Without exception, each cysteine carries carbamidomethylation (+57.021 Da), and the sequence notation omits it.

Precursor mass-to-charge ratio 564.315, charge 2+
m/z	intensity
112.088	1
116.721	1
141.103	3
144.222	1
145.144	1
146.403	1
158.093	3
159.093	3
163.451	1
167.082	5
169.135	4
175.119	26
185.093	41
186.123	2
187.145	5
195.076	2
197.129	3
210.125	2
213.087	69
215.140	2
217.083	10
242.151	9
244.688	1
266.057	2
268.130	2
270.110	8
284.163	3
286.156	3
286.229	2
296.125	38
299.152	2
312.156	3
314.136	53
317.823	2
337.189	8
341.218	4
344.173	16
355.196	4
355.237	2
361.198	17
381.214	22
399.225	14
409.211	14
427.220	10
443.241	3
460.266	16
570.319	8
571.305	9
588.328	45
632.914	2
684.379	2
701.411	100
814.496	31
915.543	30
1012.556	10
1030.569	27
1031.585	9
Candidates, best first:
1. PDTIIQVWR, near certain, 99%
PTMs: none
Intensity explained: 87%
Backbone bonds with an ion: 8 of 8
Protein: Beta-hexosaminidase subunit alpha (HEXA, P06865)
Location: 385-393
Species: Homo sapiens
Neutral mass: 1126.615 Da
Residues the ladder does not order: none
Ions assigned: y5 at 701.411; b2 at 213.087; b3 at 314.136; y4 at 588.328; a2 at 185.093; b3-H2O at 296.125; y6 at 814.496; y7 at 915.543; y8 at 1030.569; y1 at 175.119; y2 at 361.198; y3 at 460.266; y2-NH3 at 344.173; a4 at 399.225; b4-H2O at 409.211; y8-H2O at 1012.556; internal DT at 217.083; b4 at 427.220; internal IQ at 242.151; y4-NH3 at 571.305; y4-H2O at 570.319; internal TI-CO at 187.145; internal IQV at 341.218; y1-NH3 at 158.093; y4-NH3^2+ at 286.156; internal TI-H2O at 197.129; imm. W at 159.093; y3-NH3 at 443.241; internal TI at 215.140; internal IIQ at 355.237; y5-NH3 at 684.379; b2-H2O at 195.076; imm. R-NH3 at 112.088

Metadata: Sample organism: Homo sapiens. The fragmentation method was HCD.